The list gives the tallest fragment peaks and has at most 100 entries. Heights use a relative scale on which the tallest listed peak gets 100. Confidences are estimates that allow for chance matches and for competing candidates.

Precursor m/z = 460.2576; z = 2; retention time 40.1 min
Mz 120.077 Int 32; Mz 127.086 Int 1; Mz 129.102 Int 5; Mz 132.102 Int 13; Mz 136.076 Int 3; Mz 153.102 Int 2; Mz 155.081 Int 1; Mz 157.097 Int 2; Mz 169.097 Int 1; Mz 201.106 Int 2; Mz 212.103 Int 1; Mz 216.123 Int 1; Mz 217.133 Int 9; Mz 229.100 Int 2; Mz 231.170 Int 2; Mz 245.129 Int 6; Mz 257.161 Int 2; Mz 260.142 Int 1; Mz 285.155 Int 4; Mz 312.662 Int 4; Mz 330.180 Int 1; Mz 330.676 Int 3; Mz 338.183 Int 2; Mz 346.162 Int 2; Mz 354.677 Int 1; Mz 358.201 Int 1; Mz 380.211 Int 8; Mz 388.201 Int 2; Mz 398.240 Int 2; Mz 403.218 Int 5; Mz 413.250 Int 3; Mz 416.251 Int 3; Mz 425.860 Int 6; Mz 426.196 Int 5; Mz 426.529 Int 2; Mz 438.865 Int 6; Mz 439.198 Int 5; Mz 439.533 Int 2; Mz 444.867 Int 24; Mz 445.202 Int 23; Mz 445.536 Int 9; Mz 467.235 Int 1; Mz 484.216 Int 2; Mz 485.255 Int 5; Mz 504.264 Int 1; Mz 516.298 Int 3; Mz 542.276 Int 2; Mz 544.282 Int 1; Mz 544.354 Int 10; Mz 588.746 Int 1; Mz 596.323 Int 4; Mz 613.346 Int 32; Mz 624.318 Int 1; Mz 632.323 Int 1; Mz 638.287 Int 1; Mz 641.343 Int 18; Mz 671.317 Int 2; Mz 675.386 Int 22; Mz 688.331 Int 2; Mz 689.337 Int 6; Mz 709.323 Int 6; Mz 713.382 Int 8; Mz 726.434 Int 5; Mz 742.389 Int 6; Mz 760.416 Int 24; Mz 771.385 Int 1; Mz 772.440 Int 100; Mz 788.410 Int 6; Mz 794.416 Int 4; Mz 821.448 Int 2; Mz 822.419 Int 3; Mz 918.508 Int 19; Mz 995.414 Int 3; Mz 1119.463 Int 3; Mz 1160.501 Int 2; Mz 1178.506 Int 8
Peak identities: 132.102 y1 +L, 231.170 y2 +V, 416.251 y4 +QG, 675.386 y6 +MK, 772.440 y7 +P, 245.129 b2 +FP, 504.264 b4 +MK, 632.323 b5 +Q, 689.337 b6 +G, 788.410 b7 +V, 398.240 y4-H2O, 771.385 b7-NH3, 217.133 a2, 760.416 a7, 285.155 int QGV, 388.201 int MKQ, 413.250 int KQGV, 485.255 int PMKQ, 542.276 int PMKQG, 641.343 int PMKQGV
Possible peptides: {"FPMKQGVL": 0.99}
Modifications: none | Chemical formula: C43H70N10O10S | Cleavages seen: 6 of 7 | Observed mass: 918.501 Da | Order not fixed by the main ion series: M3-K4

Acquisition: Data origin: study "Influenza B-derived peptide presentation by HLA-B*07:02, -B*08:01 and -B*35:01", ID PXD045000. The sample originates from Homo sapiens. These are peptides measured without any protease digest. MS instrument: Q Exactive.